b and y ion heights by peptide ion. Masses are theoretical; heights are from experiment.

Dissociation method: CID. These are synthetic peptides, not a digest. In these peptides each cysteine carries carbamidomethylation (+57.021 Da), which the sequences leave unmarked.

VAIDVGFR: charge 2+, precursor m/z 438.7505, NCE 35
• 171.113 0.25 b2
• 175.119 0.02 y1
• 284.197 0.10 b3
• 297.156 0.01 y5^2+
• 322.187 0.05 y2
• 353.698 0.29 y6^2+
• 379.209 0.29 y3
• 389.216 0.01 y7^2+
• 399.224 0.11 b4
• 478.277 0.15 y4
• 498.292 0.16 b5
• 555.314 0.03 b6
• 593.304 0.46 y5
• 702.382 0.02 b7
• 706.388 1.00 y6
• 777.425 0.11 y7

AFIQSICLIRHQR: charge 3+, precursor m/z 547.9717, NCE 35
• 175.119 0.01 y1
• 219.113 0.14 b2
• 298.672 0.01 y4^2+
• 303.178 0.01 y2
• 332.197 0.07 b3
• 355.214 0.02 y5^2+
• 411.756 0.01 y6^2+
• 440.236 0.01 y3
• 460.255 0.03 b4
• 491.772 0.07 y7^2+
• 591.830 0.35 y9^2+
• 596.338 0.01 y4
• 601.839 0.01 b10^2+
• 655.859 0.91 y10^2+
• 660.372 0.01 b6
• 670.369 0.01 b11^2+
• 709.422 0.01 y5
• 712.401 1.00 y11^2+
• 734.398 0.01 b12^2+
• 785.935 0.01 y12^2+
• 820.402 0.01 b7
• 822.506 0.01 y6
• 933.486 0.01 b8
• 982.536 0.01 y7
• 1046.570 0.01 b9
• 1182.652 0.01 y9

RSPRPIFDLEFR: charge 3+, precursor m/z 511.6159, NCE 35
• 171.100 0.01 b3^2+
• 175.119 0.05 y1
• 226.119 0.01 y3^2+
• 244.140 0.02 b2
• 249.151 0.08 b4^2+
• 282.661 0.01 y4^2+
• 297.677 0.01 b5^2+
• 322.187 0.74 y2
• 340.174 0.02 y5^2+
• 341.193 0.01 b3
• 354.219 0.01 b6^2+
• 413.708 0.02 y6^2+
• 451.230 0.03 y3
• 470.250 0.01 y7^2+
• 485.267 1.00 b8^2+
• 497.294 0.06 b4
• 518.777 0.01 y8^2+
• 541.809 0.07 b9^2+
• 564.314 0.36 y4
• 594.347 0.04 b5
• 596.827 0.01 y9^2+
• 645.354 0.06 y10^2+
• 679.864 0.17 b11^2+
• 688.870 0.19 y11^2+
• 707.431 0.01 b6
• 826.409 0.08 y6
• 854.500 0.01 b7
• 939.493 0.01 y7
• 969.526 0.01 b8
• 1036.546 0.06 y8
• 1082.611 0.01 b9
• 1192.647 0.01 y9
• 1211.653 0.01 b10

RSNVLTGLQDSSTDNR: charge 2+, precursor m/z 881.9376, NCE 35
• 244.140 0.01 b2
• 289.162 0.36 y2
• 358.183 0.01 b3
• 404.189 0.01 y3
• 421.248 0.01 b8^2+
• 457.252 0.03 b4
• 485.277 0.01 b9^2+
• 505.237 0.01 y4
• 518.239 0.01 y9^2+
• 546.749 0.01 y10^2+
• 570.336 0.05 b5
• 586.307 0.01 b11^2+
• 592.269 0.02 y5
• 597.273 0.01 y11^2+
• 629.823 0.01 b12^2+
• 653.815 0.01 y12^2+
• 671.383 0.05 b6
• 679.301 0.89 y6
• 680.347 0.29 b13^2+
• 703.350 0.01 y13^2+
• 728.405 0.03 b7
• 737.860 0.01 b14^2+
• 760.371 0.01 y14^2+
• 794.328 0.04 y7
• 803.887 0.01 y15^2+
• 841.489 0.06 b8
• 922.386 0.01 y8
• 969.548 0.08 b9
• 1035.470 0.01 y9
• 1084.575 1.00 b10
• 1092.492 0.05 y10
• 1171.607 0.03 b11
• 1193.539 0.05 y11
• 1258.639 0.03 b12
• 1306.623 0.03 y12
• 1359.686 0.02 b13
• 1405.692 0.02 y13
• 1474.713 0.79 b14
• 1519.735 0.02 y14
• 1588.756 0.04 b15
• 1606.767 0.05 y15

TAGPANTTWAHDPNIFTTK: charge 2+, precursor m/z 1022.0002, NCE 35
• 327.166 0.01 b4
• 349.208 0.05 y3
• 398.203 0.01 b5
• 496.277 0.13 y4
• 512.246 0.02 b6
• 536.775 0.01 y9^2+
• 572.293 0.01 y10^2+
• 609.361 0.03 y5
• 612.276 0.01 b12^2+
• 613.294 0.01 b7
• 660.802 0.01 b13^2+
• 665.333 0.01 y11^2+
• 714.342 0.01 b8
• 715.857 0.01 y12^2+
• 717.823 0.01 b14^2+
• 723.404 0.02 y6
• 766.381 0.03 y13^2+
• 774.365 0.01 b15^2+
• 820.456 1.00 y7
• 823.402 0.06 y14^2+
• 847.900 0.03 b16^2+
• 858.921 0.02 y15^2+
• 900.421 0.04 b9
• 907.447 0.19 y16^2+
• 935.483 0.58 y8
• 935.958 0.58 y17^2+
• 948.947 0.02 b18^2+
• 971.458 0.07 b10
• 971.476 0.07 y18^2+
• 1072.542 0.29 y9
• 1108.517 0.14 b11
• 1143.579 0.27 y10
• 1223.544 0.67 b12
• 1320.597 0.01 b13
• 1329.659 0.18 y11
• 1430.706 0.13 y12
• 1434.640 0.03 b14
• 1531.754 0.08 y13
• 1547.724 0.14 b15
• 1645.797 0.03 y14
• 1694.792 0.08 b16
• 1716.834 0.01 y15
• 1795.840 0.02 b17
• 1813.887 0.01 y16
• 1870.908 0.01 y17
• 1896.887 0.01 b18

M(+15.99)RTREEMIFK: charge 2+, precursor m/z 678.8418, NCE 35
• 294.181 0.14 y2
• 304.144 0.30 b2
• 334.178 0.16 y5^2+
• 405.191 0.75 b3
• 410.193 0.28 b6^2+
• 527.273 0.38 y8^2+
• 532.255 0.67 b8^2+
• 538.306 0.48 y4
• 561.293 0.50 b4
• 605.324 0.48 y9^2+
• 667.348 0.43 y5
• 690.335 0.15 b5
• 796.391 0.11 y6
• 819.378 0.28 b6
• 950.418 0.16 b7
• 952.492 0.42 y7
• 1053.540 0.06 y8
• 1063.502 0.53 b8
• 1209.641 1.00 y9
• 1210.571 0.51 b9